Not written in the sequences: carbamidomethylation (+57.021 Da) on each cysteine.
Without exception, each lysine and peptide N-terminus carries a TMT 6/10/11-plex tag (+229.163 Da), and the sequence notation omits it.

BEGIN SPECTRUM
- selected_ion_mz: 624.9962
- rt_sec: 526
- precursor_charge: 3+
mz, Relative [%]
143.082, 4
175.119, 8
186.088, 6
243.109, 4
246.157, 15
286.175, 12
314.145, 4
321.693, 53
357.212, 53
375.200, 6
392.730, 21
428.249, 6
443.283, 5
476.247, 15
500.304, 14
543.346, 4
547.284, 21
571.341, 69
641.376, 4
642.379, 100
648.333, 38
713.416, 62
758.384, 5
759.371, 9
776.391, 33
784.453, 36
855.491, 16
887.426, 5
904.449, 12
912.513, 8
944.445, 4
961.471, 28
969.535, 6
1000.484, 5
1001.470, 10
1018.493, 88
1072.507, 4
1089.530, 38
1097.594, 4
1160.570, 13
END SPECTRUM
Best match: AAAGAAAAAGGQQTATEAR, 99%
PTMs: only the fixed ones; Calculated monoisotopic mass: 1871.9652 Da; Precursor mass error: +0.8 ppm; Intensity explained: 82%; Bond coverage: 16 of 18; Organism: Chlamydomonas reinhardtii; Neutral mass: 1871.967 Da
Fragment annotation: {"int(AA)": 143.082, "y1": 175.119, "int(GQ)": 186.088, "int(GGQ)": 243.109, "y2": 246.157, "int(GQQ)": 314.145, "y3": 375.200, "b3": 443.283, "y4": 476.247, "b4": 500.304, "a5": 543.346, "y5": 547.284, "b5": 571.341, "b6": 642.379, "y6": 648.333, "b7": 713.416, "y7-H2O": 758.384, "y7-NH3": 759.371, "y7": 776.391, "b8": 784.453, "b9": 855.491, "y8-NH3": 887.426, "y8": 904.449, "b10": 912.513, "y9-NH3": 944.445, "y9": 961.471, "b11": 969.535, "y10-H2O": 1000.484, "y10-NH3": 1001.470, "y10": 1018.493, "y11-NH3": 1072.507, "y11": 1089.530, "b12": 1097.594, "y12": 1160.570}

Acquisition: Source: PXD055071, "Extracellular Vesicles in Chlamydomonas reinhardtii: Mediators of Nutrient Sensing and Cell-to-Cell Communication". The sample was obtained from Chlamydomonas reinhardtii. The study examines extracellular vesicles released by the green microalga Chlamydomonas reinhardtii at different growth stages and under nitrogen depletion. EV proteomes were compared across logarithmic growth, nitrogen depletion and plateau (stationary) stage cultures, each in triplicate. Recorded for this sample: material: extracellular vesicles from culture medium. Protein cleavage by trypsin. Tandem mass spectra were obtained on Orbitrap Fusion by means of HCD fragmentation.